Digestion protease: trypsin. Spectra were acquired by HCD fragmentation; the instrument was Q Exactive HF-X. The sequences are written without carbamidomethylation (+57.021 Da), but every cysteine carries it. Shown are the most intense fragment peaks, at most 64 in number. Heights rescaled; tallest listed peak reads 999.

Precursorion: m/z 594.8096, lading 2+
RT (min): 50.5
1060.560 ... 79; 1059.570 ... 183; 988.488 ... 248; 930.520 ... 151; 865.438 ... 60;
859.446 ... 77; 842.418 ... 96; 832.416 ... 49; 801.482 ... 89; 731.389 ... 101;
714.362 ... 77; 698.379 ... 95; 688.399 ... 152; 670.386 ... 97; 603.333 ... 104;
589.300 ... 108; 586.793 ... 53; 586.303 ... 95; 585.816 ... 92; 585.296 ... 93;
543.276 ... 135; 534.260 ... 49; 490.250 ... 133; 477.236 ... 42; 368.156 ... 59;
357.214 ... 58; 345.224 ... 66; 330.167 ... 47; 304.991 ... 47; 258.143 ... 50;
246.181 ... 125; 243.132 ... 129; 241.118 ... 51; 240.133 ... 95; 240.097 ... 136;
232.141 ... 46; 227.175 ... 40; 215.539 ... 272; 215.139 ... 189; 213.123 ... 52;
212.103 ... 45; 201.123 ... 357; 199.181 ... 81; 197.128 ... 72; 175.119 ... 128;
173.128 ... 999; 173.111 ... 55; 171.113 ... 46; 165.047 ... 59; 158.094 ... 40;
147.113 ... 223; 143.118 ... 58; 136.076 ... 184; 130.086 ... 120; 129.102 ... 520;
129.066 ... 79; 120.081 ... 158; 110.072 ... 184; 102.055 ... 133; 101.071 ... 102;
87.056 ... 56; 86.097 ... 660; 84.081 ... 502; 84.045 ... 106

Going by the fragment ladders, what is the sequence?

The neutral mass calculated from the precursor m/z 594.8096 and charge 2+ is 1187.605 Da.

Reading from the C-terminal end, the y series starts at water plus a proton (19.018):
y1 147.113: +128.095 = K
y2 246.181: +99.068 = V
y4 490.250: +244.069 = a mass that would fit D + E, or M(+15.99) + P
y5 603.333: +113.083 = L/I
y6 731.389: +128.056 = Q
y7 859.446: +128.057 = Q
y8 988.488: +129.042 = E
Remainder from the last y ion to MH+: 200.12 = a mass that would fit L/I + S, or T + V

Reading from the N-terminal end, the b series starts at a proton (1.007):
b2 201.123: +200.116 = a mass that would fit L/I + S, or T + V
b3 330.167: +129.044 = E

These singly charged ions give only part of the sequence: (200.116 Da)EQQL(244.069 Da)VK. Mass does not tell L from I, so L stands for either.

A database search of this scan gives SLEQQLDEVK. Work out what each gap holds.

- SL: calculated 200.116, observed 200.116
- DE: calculated 244.070, observed 244.069
Calculated mass 1187.603 Da; observed 1187.605 Da.

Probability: 0.99
Fragment annotation:
84.045 → imm. E-H2O
84.081 → imm. K-NH3
86.097 → imm. L/I
101.071 → imm. Q
102.055 → imm. E
129.102 → y1-H2O
130.086 → y1-NH3
147.113 → y1
173.128 → a2
201.123 → b2
246.181 → y2
330.167 → b3
357.214 → y3-H2O
490.250 → y4
603.333 → y5
714.362 → y6-NH3
731.389 → y6
842.418 → y7-NH3
859.446 → y7
988.488 → y8